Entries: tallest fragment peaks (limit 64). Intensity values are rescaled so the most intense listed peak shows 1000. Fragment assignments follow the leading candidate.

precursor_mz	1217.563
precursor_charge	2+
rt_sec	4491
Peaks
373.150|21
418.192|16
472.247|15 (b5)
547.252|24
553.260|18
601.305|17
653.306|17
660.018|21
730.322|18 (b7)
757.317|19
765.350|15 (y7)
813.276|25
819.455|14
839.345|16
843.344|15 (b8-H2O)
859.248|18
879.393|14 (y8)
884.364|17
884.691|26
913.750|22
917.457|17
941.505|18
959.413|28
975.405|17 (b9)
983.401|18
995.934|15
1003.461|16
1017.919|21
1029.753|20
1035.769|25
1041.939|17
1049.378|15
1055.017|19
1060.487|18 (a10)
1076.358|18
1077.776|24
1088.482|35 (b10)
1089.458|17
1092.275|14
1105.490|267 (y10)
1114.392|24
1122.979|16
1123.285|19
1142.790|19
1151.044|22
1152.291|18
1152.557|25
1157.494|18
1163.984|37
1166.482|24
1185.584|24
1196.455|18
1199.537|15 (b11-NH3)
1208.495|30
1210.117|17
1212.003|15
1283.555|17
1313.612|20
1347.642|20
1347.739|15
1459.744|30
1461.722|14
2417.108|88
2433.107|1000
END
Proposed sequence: GEALTEEMNIQLPENM[Oxidation]IDGSAR (highly likely)
Bond coverage: 7 of 21 | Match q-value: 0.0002 | Protein match: Alpha-2-macroglobulin-like (LOC116039003, A0A8C9XGA6) | Residues: 912-933 | Neutral mass: 2433.111 Da | Order not fixed by the main ion series: G1-T5, M8-N9, Q11-L12, P13-E14, M16-R22

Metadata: Cleavage enzyme: trypsin. The data come from timsTOF Pro.